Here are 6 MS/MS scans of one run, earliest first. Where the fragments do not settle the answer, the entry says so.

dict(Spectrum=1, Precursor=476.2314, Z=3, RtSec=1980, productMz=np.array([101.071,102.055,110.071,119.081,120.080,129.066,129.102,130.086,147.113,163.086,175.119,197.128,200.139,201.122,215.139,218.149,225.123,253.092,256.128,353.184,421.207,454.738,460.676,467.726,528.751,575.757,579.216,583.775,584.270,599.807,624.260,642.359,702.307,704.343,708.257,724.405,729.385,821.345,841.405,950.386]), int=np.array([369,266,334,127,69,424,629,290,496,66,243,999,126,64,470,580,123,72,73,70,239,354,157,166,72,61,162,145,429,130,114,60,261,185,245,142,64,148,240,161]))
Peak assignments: nothing assigned
Rank 1: no confident match

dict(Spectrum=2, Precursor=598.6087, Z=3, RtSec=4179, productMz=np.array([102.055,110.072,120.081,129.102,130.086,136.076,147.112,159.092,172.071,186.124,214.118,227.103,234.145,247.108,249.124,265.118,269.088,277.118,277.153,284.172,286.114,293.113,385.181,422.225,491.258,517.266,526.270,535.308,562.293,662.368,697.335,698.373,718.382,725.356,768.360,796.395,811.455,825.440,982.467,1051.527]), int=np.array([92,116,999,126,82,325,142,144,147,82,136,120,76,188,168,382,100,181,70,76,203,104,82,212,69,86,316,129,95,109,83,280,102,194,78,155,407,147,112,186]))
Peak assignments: nothing assigned
Rank 1: no peptide assigned

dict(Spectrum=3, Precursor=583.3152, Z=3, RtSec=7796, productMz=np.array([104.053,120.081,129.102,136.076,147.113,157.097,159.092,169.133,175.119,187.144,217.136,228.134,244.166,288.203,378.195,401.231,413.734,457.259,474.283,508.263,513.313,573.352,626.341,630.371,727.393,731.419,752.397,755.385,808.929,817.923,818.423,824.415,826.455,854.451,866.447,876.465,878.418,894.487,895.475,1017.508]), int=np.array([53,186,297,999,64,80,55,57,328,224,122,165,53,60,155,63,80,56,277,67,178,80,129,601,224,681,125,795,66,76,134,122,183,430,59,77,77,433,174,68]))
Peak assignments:
- y1+, 175.119
- y2+, 288.203
- y3+, 474.283
- y4+, 573.352
- y5+, 630.371
- y6+, 731.419
- y7+, 894.487
- y12++, 752.397
- y13++, 817.923
- b3+, 401.231
- b5+, 626.341
- b6+, 755.385
- b6++, 378.195
- b7+, 854.451
- b8+, 1017.508
- y3-NH3+, 457.259
- y7-H2O+, 876.465
- y13-H2O++, 808.929
- a2+, 217.136
- a6+, 727.393
- a7+, 826.455
- internal GV-CO, 129.102
- internal GV, 157.097
- immonium M, 104.053
- immonium Y, 136.076
- immonium W, 159.092
- y13++ M+1, 818.423
Rank 1: IMRPQQ(+0.98)VYTGVWLR
Assignment confidence: fairly confident
Precursor mass error: -0.1 ppm

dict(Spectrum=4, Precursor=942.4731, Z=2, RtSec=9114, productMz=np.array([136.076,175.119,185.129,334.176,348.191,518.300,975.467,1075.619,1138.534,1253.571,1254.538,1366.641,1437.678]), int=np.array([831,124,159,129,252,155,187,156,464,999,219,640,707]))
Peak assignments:
- y1+, 175.119
- y8+, 975.467
- y9+, 1138.534
- y10+, 1253.571
- y11+, 1366.641
- y12+, 1437.678
- b2+, 185.129
- b3+, 348.191
- b5+, 518.300
- internal AYV, 334.176
- immonium Y, 136.076
Rank 1: LAYVALDYEQELD(+14.02)TAR
Assignment confidence: tentative
Alternatives: LAYVALDYEQE(+14.02)LDTAR, doubtful; LAYVALDYE(+14.02)QELDTAR, doubtful
Localization is not certain.

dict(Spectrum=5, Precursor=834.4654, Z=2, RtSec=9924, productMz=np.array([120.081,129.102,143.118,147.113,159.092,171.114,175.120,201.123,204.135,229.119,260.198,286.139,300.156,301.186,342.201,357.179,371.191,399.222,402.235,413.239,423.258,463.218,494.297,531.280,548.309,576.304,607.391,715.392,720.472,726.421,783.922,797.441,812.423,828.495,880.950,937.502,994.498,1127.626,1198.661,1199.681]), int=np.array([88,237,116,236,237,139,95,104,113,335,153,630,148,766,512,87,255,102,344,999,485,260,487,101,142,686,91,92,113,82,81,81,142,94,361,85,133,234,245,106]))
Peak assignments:
- y1+, 147.113
- y2+, 204.135
- y3+, 301.186
- y4+, 402.235
- y7+, 715.392
- y8+, 828.495
- y11+, 1127.626
- y12+, 1198.661
- b2+, 171.114
- b3+, 286.139
- b4+, 399.222
- y1-H2O+, 129.102
- a2+, 143.118
- internal DLA, 300.156
- internal DLAA, 371.191
- internal GELL, 413.239
Rank 1: AVDLAAGELLE(+14.02)VATPGK
Assignment confidence: fairly confident
Precursor mass error: +1.3 ppm

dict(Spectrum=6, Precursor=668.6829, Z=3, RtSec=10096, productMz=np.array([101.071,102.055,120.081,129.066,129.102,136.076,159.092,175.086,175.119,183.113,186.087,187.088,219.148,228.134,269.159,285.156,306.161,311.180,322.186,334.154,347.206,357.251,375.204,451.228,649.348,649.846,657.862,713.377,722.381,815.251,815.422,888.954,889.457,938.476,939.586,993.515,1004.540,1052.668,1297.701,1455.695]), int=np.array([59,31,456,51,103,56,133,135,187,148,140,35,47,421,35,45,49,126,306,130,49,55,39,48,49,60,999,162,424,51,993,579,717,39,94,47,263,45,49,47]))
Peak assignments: nothing assigned
Rank 1: no reliable match

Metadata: The digestion used trypsin. Instrument | Q Exactive.